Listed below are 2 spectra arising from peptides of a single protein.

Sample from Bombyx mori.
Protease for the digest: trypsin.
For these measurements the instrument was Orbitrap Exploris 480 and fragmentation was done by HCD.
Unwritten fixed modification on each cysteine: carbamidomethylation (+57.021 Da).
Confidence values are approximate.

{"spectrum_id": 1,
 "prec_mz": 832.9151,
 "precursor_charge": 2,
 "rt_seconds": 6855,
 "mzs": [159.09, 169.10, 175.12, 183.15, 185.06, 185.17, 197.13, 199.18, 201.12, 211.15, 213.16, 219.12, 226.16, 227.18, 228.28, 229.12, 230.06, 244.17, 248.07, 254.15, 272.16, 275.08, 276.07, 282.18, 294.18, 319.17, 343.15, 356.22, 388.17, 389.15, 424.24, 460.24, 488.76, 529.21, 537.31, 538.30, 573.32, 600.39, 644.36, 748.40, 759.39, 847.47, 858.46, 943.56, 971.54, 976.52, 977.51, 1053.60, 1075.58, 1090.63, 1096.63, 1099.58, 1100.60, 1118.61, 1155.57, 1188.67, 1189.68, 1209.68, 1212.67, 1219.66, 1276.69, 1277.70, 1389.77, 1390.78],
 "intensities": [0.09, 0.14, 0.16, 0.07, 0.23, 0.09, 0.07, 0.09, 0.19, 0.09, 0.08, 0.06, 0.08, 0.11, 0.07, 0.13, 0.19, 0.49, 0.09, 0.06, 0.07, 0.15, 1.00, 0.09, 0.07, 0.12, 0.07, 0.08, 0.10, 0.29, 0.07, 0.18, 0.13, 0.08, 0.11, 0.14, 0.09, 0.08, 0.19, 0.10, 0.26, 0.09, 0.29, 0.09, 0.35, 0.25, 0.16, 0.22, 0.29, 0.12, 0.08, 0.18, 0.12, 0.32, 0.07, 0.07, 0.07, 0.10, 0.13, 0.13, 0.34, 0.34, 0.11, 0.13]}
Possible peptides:
- CDLGTFLVDALSEPK | 0.99
Assignments:
ion	m/z
y2	244.17
y4	460.24
y5	573.32
y6	644.36
y7	759.39
y8	858.46
y9	971.54
y10	1118.61
y11	1219.66
y12	1276.69
y13	1389.77
b2	276.07
b3	389.15
y2-H2O	226.16
y10-H2O	1100.60
b5-H2O	529.21
a2	248.07
internal LV-CO	185.17
internal LS	201.12
internal LV	213.16
internal DL	229.12
internal LGT-H2O	254.15
internal LGT	272.16
y12 isotope	1277.70
y13 isotope	1390.78

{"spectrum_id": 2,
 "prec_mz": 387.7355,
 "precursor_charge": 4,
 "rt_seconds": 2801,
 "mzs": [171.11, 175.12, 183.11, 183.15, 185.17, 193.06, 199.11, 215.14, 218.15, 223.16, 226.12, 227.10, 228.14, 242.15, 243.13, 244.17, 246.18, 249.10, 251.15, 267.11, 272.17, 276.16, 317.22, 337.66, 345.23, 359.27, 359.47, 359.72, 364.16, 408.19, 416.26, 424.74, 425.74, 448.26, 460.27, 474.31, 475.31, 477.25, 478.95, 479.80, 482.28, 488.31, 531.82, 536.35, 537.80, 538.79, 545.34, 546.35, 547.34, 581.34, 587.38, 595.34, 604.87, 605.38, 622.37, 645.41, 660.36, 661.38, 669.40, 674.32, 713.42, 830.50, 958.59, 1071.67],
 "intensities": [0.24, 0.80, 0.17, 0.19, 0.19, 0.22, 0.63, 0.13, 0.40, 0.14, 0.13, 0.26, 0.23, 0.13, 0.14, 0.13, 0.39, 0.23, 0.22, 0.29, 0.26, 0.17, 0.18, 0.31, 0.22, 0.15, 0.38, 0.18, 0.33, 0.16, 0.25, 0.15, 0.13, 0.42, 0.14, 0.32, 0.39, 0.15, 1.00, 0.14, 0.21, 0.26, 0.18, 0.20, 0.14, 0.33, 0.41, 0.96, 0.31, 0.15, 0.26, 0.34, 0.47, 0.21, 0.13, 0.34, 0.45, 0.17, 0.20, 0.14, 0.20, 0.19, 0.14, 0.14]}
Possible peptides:
- LPEHLKDKVEIVK | 0.99
Assignments:
ion	m/z
y2	246.18
y3	359.27
y4	488.31
y5	587.38
y7	830.50
y8	958.59
y8++	479.80
y9	1071.67
y9++	536.35
y10++	604.87
y11++	669.40
y12+++	478.95
y12++++	359.47
b4	477.25
b6++	359.72
b10++	595.34
a2	183.15
internal PEH	364.16

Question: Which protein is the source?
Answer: NAD(P)-binding domain-containing protein (A0A8R2R8H8).

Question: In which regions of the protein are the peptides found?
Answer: LPEHLKDKVEIVK (38-50), CDLGTFLVDALSEPK (177-191).

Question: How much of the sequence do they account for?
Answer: That is 28 of 205 residues, so 14%.